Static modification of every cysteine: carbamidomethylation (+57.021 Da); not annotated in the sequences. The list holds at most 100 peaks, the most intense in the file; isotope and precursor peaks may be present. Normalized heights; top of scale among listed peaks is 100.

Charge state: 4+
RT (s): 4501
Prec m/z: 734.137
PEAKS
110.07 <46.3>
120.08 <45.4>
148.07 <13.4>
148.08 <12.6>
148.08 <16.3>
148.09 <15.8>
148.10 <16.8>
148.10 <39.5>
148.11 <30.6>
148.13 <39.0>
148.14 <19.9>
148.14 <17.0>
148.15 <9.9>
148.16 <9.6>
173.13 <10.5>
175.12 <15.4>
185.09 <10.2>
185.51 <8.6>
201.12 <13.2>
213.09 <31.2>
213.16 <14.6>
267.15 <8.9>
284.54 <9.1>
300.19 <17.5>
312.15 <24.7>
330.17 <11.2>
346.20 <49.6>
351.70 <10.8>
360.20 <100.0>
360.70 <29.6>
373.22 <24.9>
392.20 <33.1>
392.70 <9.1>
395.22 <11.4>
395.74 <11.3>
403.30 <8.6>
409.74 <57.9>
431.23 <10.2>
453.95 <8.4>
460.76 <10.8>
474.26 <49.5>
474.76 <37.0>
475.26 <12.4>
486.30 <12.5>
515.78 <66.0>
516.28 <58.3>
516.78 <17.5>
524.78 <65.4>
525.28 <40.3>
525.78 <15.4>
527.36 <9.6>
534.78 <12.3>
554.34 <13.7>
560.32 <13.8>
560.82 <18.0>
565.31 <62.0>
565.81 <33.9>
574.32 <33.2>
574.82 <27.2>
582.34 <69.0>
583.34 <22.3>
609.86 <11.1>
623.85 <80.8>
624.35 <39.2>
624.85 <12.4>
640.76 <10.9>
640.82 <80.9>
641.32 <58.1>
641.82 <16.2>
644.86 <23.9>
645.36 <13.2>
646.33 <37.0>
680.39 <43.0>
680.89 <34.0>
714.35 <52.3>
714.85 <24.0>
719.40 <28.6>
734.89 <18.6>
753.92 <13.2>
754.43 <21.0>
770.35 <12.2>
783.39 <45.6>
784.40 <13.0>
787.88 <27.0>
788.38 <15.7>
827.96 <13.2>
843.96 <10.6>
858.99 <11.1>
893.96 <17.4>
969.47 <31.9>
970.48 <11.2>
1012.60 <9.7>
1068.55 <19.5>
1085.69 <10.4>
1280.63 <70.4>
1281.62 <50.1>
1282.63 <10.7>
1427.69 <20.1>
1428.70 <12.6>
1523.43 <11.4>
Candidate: GRTVPAHVETVVLFFPDVWHCLPTR
Assignment confidence: 99%
Other contenders: none
Modified residues: only the fixed ones
Theoretical neutral mass: 2932.5170 Da
Backbone bonds with an ion: 17 of 24
Taxon: Homo sapiens
Order not shown by the fragments: G1-A6, P16-D17, P23-T24
Matched peaks: 110.07 immonium H | 120.08 immonium F | 173.13 internal-TV-CO | 175.12 y1 | 185.09 internal-PD-CO | 201.12 internal-TV | 213.09 internal-PD | 213.16 internal-VL | 300.19 internal-TVV | 312.15 internal-PDV | 330.17 internal-VET | 360.20 b7^2+ | 360.70 b7^2+ iso1 | 373.22 y3 | 392.20 y6^2+ | 392.70 y6^2+ iso1 | 409.74 b8^2+ | 474.26 b9^2+ | 474.76 b9^2+ iso1 | 475.26 b9^2+ iso2 | 486.30 y4 | 515.78 b10-H2O^2+ | 516.28 b10-H2O^2+ iso1 | 516.78 b10-H2O^2+ iso2 | 524.78 b10^2+ | 525.28 b10^2+ iso1 | 525.78 b10^2+ iso2 | 534.78 y8^2+ | 554.34 a6 | 565.31 b6-NH3 | 574.32 b11^2+ | 574.82 b11^2+ iso1 | 582.34 b6 | 583.34 b6 iso1 | 623.85 b12^2+ | 624.35 b12^2+ iso1 | 624.85 b12^2+ iso2 | 640.82 y10^2+ | 641.32 y10^2+ iso1 | 641.82 y10^2+ iso2 | 646.33 y5 | 680.39 b13^2+ | 680.89 b13^2+ iso1 | 714.35 y11^2+ | 714.85 y11^2+ iso1 | 719.40 b7 | 753.92 b14^2+ | 754.43 b14^2+ iso1 | 783.39 y6 | 784.40 y6 iso1 | 787.88 y12^2+ | 788.38 y12^2+ iso1 | 893.96 y14^2+ | 969.47 y7 | 970.48 y7 iso1 | 1068.55 y8 | 1280.63 y10 | 1281.62 y10 iso1 | 1282.63 y10 iso2 | 1427.69 y11 | 1428.70 y11 iso1

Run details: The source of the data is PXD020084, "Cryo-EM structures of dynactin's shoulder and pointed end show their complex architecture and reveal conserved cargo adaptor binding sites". The origin of the sample is Homo sapiens. The sample: run type: fraction series; material: purified dynactin complex from brain; treatment: BS3 crosslinking; dose: 1.5 mM BS3; time: 2 hours crosslinking at 4 °C; extract: strong cation exchange crosslink enrichment; fraction: SCX fractions 20-21. The sample was digested using trypsin. Note that the instrument was Orbitrap Fusion Lumos.